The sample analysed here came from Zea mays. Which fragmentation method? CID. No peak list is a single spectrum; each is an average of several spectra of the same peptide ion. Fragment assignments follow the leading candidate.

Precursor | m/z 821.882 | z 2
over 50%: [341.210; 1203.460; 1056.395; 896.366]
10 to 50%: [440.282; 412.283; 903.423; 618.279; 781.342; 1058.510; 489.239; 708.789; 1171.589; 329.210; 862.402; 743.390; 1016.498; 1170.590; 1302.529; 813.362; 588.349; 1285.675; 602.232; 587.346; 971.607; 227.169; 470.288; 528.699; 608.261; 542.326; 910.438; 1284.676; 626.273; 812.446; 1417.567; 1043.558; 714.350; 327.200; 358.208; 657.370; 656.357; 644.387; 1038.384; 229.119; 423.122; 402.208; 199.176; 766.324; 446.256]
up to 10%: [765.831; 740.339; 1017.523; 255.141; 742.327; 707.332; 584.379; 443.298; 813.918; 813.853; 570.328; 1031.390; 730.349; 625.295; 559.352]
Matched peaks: y(2) (255.141) | y(3) (402.208) | y(4) (489.239) | y(5) (618.279) | y(6) (781.342) | y(7) (896.366) | y(8) (1056.395) | y(8)^2 (528.699) | y(9) (1203.460) | y(9)^2 (602.232) | y(10) (1302.529) | y(11)^2 (708.789) | b(2) (227.169) | b(3) (341.210) | b(4) (440.282) | b(5) (587.346) | b(7) (862.402) | y(8)-18 (1038.384) | b(6)-17 (730.349) | a(2) (199.176) | a(4) (412.283) | a(5) (559.352) | prec-17^2 (813.362) | internal LNV (327.200) | internal FC(+57.02)D (423.122) | prec-17^2 13C (813.853)
Rank 1: LLNVFC(+57.02)DYESFVH
Estimated probability: 0.99
Mods: carbamidomethylation on C6
Formula: C76H107N17O22S
Intensity explained: 58%
Residues whose order the peaks leave open: V12-H13